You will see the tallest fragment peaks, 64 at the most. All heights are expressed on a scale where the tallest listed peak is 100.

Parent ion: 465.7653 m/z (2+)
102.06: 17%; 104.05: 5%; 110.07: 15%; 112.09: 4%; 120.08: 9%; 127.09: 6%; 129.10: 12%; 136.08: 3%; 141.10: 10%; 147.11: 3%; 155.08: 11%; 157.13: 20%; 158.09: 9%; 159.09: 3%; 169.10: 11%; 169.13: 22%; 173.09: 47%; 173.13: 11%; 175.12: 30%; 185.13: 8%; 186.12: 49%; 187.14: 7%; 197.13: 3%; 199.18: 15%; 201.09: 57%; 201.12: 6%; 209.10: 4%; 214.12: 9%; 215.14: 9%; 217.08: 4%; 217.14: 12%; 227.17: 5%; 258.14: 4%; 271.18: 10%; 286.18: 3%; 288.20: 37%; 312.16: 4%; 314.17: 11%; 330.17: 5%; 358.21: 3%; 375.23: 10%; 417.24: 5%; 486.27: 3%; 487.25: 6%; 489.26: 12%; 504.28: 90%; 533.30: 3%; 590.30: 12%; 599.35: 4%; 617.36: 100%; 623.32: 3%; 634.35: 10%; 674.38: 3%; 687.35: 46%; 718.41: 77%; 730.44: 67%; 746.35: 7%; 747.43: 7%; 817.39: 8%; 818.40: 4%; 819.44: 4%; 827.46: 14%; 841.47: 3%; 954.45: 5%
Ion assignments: y1 +R (175.12), y2 +I (288.20), y3 +E (417.24), y4 +S (504.28), y5 +I (617.36), y6 +I (730.44), b2 +AE (201.09), b3 +I (314.17), y1-NH3 (158.09), y2-NH3 (271.18), y4-H2O (486.27), y4-NH3 (487.25), y5-H2O (599.35), y7-H2O (841.47), a2 (173.09), a3 (286.18), internal IS-CO (173.13), internal II-CO (199.18), internal IS (201.12), internal SE (217.08), internal II (227.17), internal ISE-H2O (312.16), internal ISE (330.17), immonium E (102.06), immonium R-NH3 (112.09)
Best candidate: AEIISEIR - secure
Mods: none
Elemental formula: C40H71N11O14
Calculated monoisotopic mass: 929.5182 Da
Precursor mass error: -2.3 ppm
Bond coverage: 6 of 7
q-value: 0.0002
Source protein: 2'-5'-oligoadenylate synthase 3 (OAS3, Q9Y6K5)
Measured neutral mass: 929.516 Da
Order taken from the database: A1-E2

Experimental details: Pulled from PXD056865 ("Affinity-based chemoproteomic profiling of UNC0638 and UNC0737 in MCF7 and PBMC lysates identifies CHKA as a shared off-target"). The sample is from Homo sapiens. Sample conditions: strain: peripheral blood mononuclear cells; material: whole cell lysate; extract: affinity pull-down on immobilised UNC0965 (biotinylated UNC0638). Digestion enzyme: trypsin. Instrument: Q Exactive. The software merged each recognised isotope cluster into one peak at charge 1.